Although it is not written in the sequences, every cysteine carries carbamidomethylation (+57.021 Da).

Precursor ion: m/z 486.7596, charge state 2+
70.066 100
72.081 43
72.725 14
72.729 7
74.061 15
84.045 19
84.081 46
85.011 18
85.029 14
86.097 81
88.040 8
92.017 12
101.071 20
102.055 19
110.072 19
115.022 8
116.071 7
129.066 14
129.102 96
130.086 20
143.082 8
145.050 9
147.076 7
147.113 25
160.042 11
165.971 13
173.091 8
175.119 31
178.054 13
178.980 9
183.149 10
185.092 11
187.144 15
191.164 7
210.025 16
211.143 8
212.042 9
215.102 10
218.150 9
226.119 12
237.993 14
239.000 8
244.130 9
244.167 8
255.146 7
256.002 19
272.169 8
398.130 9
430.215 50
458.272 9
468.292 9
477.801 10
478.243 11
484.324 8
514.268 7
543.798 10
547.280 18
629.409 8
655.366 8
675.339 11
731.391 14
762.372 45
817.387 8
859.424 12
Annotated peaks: y1 +R 175.12, y5 547.28, y6 +Q 675.34, y7 +S 762.37, y8 +P 859.42, y8^2 430.22, b2 +LP 211.14, a2 183.15, precursor-17^2 478.24, P immonium 70.07, V immonium 72.08, Q-17 immonium 84.05, L/I immonium 86.10, D immonium 88.04, Q immonium 101.07
Candidate: LPSQADSVR
Confidence in the match: 98%
Mods: none
Formula: C40H69N13O15
Mass error: +1.1 ppm
Matched intensity: 41%
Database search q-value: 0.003
Order taken from the database: A5-V8

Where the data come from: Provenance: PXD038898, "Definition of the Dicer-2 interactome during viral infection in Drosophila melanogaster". This sample is of Drosophila melanogaster origin. Sample details: material: whole adult flies; extract: anti-GFP immunoprecipitate. The sample was digested using trypsin. Instrument: Q Exactive.